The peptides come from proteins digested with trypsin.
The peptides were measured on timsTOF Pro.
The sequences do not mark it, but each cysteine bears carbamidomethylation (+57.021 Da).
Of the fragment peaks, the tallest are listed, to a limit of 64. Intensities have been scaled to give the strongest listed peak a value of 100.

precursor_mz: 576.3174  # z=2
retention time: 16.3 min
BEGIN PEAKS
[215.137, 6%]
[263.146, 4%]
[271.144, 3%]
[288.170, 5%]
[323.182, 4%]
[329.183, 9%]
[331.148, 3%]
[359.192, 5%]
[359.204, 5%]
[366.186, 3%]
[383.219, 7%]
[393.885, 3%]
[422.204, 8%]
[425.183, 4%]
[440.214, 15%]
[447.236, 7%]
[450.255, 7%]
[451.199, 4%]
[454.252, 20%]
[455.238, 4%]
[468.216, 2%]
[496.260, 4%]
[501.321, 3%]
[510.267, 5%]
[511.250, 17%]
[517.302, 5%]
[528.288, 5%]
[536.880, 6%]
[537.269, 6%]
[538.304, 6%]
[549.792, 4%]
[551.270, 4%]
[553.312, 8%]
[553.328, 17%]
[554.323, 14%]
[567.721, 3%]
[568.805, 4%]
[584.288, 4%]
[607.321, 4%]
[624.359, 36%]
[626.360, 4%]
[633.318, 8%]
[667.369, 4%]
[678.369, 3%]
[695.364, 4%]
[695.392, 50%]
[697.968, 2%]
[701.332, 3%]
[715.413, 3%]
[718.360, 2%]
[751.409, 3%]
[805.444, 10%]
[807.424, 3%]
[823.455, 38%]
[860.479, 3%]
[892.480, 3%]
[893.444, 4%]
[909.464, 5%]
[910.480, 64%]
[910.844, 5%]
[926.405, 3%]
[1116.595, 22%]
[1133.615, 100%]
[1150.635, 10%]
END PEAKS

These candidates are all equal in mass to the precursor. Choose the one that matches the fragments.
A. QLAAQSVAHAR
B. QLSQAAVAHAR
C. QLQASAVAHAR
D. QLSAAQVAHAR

Choose B, QLSQAAVAHAR. Matched b and y ions stand at 4 for A, 9 for B, 6 for C and 6 for D.

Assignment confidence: confident
Peak labels: 329.183 [b3], 366.186 [y3-NH3], 383.219 [y3], 440.214 [b4-NH3], 447.236 [y9-NH3^2+], 454.252 [y4], 510.267 [b5-H2O], 511.250 [b5-NH3], 528.288 [b5], 553.328 [y5], 607.321 [y6-NH3], 624.359 [y6], 678.369 [y7-NH3], 695.392 [y7], 751.409 [b8-H2O], 823.455 [y8], 892.480 [y9-H2O], 893.444 [y9-NH3], 910.480 [y9]